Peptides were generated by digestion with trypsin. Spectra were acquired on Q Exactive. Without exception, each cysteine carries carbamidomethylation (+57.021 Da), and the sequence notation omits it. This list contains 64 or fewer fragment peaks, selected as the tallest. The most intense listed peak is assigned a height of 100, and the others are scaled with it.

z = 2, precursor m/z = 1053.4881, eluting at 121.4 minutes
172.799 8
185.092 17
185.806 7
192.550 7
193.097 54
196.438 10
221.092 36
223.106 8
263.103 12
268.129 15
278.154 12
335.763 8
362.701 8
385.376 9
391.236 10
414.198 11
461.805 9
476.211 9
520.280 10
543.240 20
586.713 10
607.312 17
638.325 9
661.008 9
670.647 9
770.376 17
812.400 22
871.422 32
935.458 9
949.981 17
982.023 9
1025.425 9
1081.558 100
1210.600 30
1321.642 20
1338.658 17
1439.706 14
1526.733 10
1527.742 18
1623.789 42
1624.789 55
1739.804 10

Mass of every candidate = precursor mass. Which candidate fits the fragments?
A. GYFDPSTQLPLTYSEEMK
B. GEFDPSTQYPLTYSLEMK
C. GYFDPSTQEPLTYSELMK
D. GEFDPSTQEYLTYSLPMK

Answer C: GYFDPSTQEPLTYSELMK. A count of matched b and y ions gives 8 for A, 7 for B, 15 for C and 1 for D.

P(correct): 99%
Peak assignments:
| m/z | ion |
|---|---|
| 278.15 | y(2) |
| 391.24 | y(3) |
| 520.28 | y(4) |
| 607.31 | y(5) |
| 770.38 | y(6) |
| 871.42 | y(7) |
| 1081.56 | y(9) |
| 1210.60 | y(10) |
| 1338.66 | y(11) |
| 1439.71 | y(12) |
| 1526.73 | y(13) |
| 1623.79 | y(14) |
| 812.40 | y(14)++ |
| 221.09 | b(2) |
| 1025.43 | b(9) |
| 1321.64 | y(11)-NH3 |
| 193.10 | a(2) |
| 185.09 | internal PS |
| 263.10 | internal FD |
| 414.20 | internal PSTQ |
| 543.24 | internal PSTQE |
| 1527.74 | y(13) iso1 |
| 1624.79 | y(14) iso1 |